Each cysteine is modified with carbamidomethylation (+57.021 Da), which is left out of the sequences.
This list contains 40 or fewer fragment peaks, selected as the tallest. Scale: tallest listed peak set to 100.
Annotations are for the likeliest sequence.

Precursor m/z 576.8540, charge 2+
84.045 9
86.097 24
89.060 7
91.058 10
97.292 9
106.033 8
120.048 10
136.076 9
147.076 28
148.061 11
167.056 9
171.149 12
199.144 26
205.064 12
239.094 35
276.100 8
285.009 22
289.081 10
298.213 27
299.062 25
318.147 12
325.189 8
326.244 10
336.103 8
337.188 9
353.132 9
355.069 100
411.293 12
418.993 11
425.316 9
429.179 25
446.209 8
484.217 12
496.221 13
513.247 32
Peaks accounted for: Q-NH3 immonium = 84.045, L/I immonium = 86.097, y(1) = 147.076, a(2) = 171.149, b(2) = 199.144, b(3) = 298.213, PIN internal = 325.189, VLL internal = 326.244, b(4) = 411.293
Match: VVVLLPINGTQ (90%)
Modifications: none
Mass error: +1.8 ppm
Cleavages seen: 4 of 10
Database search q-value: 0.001
Precursor neutral mass: 1151.693 Da

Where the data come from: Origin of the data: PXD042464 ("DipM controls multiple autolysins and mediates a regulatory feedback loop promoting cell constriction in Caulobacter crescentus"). The analysed material came from Caulobacter vibrioides. Proteolytic enzyme: trypsin. The fragmentation method was HCD, and the measurements were made on Q Exactive Plus.